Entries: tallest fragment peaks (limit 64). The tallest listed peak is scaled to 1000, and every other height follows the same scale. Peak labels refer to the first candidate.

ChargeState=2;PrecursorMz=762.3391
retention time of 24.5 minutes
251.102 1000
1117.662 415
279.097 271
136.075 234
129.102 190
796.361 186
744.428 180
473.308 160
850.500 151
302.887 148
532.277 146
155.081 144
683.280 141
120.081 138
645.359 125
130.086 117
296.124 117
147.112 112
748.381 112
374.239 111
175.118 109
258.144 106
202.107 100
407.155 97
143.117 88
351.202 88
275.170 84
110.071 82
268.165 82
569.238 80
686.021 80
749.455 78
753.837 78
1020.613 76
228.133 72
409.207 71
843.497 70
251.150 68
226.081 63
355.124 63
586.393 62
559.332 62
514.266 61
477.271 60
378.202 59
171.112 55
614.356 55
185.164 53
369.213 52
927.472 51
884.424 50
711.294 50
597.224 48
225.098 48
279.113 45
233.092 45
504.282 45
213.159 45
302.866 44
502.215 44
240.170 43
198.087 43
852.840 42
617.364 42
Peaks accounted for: 147.112 y1, 409.207 y3, 569.238 y4, 683.280 y5, 796.361 y6, 129.102 y1-H2O, 130.086 y1-NH3, 225.098 b2-H2O, 226.081 b2-NH3, 355.124 b3-NH3, 597.224 b5-H2O, 711.294 b6-NH3, 120.081 F immonium
What it could be: {"QNEENILNC[Carbamidomethyl]FDK": 0.90}
Mods: carbamidomethylation on C9
Calculated mass: 1522.6722 Da
Intensity explained: 19%
Bonds covered: 5 of 11
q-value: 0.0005
Species: Mus musculus
Stretches of unproven order: Q1-I6, F10-D11
Likely also present: DYQPGITYIVVQK (2+, m/z 762.41): 275.170 y2, 279.097 b2, 374.239 y3, 407.155 b3, 473.308 y4, 586.393 y5, 749.455 y6, 850.500 y7, 1020.613 y9, 1117.662 y10

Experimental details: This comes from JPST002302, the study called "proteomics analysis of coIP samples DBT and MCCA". Sample species: Mus musculus. Experimental condition: treatment: anti-MCCA antibody pull-down. The digest was prepared with trypsin. Peptides were fragmented with HCD and the spectra were recorded on Q Exactive.